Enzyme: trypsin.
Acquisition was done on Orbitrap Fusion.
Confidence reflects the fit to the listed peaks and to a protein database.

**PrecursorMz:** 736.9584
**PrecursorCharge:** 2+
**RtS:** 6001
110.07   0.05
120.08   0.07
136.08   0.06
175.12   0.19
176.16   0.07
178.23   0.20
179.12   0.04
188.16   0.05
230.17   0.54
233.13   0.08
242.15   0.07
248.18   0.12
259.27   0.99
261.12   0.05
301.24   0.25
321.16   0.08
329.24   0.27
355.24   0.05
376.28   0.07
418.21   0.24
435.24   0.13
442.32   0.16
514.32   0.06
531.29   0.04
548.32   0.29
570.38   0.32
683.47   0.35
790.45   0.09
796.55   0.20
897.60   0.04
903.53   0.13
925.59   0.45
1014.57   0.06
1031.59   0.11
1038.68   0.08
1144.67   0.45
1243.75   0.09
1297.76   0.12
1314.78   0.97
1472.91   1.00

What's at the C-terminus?
R = arginine.

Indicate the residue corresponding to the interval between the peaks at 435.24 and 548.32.
Observed difference: 113.08. Matching residue: leucine or isoleucine (L/I). Residue mass: 113.08.

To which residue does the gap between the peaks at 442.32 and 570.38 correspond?
Difference 128.06, in line with glutamine (Q) (residue mass 128.06).

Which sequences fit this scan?
[TMT6plex]-VLQLLELPYR
Confidence: almost certain

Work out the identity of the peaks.
* 175.12 = y1
* 435.24 = y3
* 548.32 = y4
* 790.45 = y6
* 903.53 = y7
* 1031.59 = y8
* 1144.67 = y9
* 329.24 = b1
* 442.32 = b2
* 570.38 = b3
* 683.47 = b4
* 796.55 = b5
* 925.59 = b6
* 1038.68 = b7
* 321.16 = y2-17
* 418.21 = y3-17
* 531.29 = y4-17
* 1014.57 = y8-17
* 301.24 = a1
* 897.60 = a6
* 1472.91 = precursor
* 233.13 = int. PY-28
* 242.15 = int. LQ
* 261.12 = int. PY
* 355.24 = int. LQL
* 136.08 = Imm-Y
* 230.17 = intact tag

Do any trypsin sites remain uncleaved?
No, none.